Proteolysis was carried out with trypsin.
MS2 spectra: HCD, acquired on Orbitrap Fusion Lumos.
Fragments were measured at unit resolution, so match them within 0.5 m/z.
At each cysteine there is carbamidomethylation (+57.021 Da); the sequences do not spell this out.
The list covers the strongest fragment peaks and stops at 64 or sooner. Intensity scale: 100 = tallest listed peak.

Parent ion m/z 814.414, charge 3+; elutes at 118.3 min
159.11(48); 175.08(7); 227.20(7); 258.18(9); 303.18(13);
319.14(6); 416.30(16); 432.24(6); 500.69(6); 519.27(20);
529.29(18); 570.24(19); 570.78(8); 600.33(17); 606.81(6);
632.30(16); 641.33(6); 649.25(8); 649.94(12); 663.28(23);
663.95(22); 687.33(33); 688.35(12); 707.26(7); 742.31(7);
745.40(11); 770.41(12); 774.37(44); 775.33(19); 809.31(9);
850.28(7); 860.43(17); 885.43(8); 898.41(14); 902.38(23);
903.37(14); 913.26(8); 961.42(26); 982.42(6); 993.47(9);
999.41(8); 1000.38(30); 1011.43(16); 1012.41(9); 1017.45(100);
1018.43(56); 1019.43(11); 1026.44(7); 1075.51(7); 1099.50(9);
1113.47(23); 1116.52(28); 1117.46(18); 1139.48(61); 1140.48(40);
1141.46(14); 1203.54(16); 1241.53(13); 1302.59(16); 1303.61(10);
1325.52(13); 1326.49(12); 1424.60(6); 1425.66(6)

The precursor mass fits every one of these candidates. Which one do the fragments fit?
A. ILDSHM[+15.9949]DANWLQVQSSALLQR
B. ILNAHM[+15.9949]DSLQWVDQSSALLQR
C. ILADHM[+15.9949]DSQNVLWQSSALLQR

B fits best.

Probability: 99%
Peak assignments:
y_1 175.08
y_2 303.18
y_3 416.30
y_4 529.29
y_5 600.33
y_6 687.33
y_7 774.37
y_8 902.38
y_9 1017.45
y_10 1116.52
y_11 1302.59
b_2 227.20
b_8 898.41
b_9 1011.43
b_10 1139.48
b_10^2 570.24
b_11 1325.52
b_11^2 663.28
b_12 1424.60
b_13^2 770.41
y_8-17 885.43
y_9-18 999.41
y_9-17 1000.38
b_9-18 993.47
Imm-W 159.11
y_6 M+1 688.35
y_7 M+1 775.33
y_8 M+1 903.37
b_9 M+1 1012.41
y_9 M+1 1018.43
y_10 M+1 1117.46
b_10 M+1 1140.48
y_11 M+1 1303.61
b_11 M+1 1326.49
b_12 M+1 1425.66